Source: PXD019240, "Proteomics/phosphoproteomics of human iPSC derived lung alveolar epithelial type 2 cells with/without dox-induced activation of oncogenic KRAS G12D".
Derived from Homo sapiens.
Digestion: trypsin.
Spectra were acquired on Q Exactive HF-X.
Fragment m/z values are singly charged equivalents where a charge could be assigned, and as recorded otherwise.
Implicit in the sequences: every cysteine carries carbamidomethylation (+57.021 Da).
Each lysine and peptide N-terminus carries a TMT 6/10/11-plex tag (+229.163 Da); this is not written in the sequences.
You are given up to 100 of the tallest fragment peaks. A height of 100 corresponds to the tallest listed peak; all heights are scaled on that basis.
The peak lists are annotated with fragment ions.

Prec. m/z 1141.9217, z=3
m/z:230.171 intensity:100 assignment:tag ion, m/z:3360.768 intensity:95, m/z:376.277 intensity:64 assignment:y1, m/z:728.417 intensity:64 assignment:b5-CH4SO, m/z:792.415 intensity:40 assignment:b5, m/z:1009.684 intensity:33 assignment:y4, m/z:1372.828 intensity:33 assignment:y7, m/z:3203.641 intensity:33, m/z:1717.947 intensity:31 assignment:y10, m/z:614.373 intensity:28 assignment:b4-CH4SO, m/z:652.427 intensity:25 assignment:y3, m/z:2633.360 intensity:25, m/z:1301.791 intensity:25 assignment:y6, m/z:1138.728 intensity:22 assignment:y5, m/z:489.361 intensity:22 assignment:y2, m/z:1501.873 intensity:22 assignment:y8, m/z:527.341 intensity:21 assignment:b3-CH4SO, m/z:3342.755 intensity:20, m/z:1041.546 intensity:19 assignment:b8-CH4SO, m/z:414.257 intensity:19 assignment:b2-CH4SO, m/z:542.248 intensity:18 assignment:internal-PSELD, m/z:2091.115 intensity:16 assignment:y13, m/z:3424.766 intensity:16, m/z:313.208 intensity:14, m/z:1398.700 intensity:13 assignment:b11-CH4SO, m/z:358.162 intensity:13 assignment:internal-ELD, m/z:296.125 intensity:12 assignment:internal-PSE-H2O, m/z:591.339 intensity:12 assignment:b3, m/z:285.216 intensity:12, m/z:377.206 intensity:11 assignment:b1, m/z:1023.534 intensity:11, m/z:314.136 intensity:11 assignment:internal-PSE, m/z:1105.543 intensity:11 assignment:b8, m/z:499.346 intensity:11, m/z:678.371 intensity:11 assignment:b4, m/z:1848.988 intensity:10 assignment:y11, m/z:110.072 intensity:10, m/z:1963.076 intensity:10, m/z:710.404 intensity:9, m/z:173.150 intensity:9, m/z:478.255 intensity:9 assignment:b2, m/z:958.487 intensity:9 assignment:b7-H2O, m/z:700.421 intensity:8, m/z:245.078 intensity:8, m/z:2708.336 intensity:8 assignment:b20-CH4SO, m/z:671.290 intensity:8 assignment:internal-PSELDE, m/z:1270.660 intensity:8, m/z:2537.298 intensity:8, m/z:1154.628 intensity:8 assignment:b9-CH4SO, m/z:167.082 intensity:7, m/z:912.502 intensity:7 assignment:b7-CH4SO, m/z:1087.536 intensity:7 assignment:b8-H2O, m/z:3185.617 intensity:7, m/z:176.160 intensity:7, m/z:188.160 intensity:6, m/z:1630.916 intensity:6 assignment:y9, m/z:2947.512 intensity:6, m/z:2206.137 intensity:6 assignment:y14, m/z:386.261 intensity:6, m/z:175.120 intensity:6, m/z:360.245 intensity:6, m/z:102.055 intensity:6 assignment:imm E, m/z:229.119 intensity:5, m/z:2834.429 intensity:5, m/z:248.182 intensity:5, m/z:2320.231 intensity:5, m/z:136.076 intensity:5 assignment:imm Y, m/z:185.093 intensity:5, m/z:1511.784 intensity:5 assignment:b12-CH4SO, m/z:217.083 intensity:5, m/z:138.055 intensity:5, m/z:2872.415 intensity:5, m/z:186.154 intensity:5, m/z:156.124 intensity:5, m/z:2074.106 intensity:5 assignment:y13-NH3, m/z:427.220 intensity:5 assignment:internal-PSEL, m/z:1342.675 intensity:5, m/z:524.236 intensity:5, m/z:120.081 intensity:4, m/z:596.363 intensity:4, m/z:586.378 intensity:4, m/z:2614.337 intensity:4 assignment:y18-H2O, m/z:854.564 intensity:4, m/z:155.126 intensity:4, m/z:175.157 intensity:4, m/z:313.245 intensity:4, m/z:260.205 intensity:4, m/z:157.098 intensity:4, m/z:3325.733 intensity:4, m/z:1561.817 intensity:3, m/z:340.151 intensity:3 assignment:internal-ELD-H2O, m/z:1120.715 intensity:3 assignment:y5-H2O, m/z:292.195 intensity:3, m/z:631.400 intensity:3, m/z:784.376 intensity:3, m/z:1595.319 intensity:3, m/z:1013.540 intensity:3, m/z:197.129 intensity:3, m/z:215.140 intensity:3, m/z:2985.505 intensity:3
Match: M[Oxidation]TLSNPSELDELMSEEAYEKYIK
Est. probability: 99%
Formula: C142[13C]12H246N29[15N]3O50S2
Mass error: -0.4 ppm
Intensity explained: 62%
Protein's organism: Homo sapiens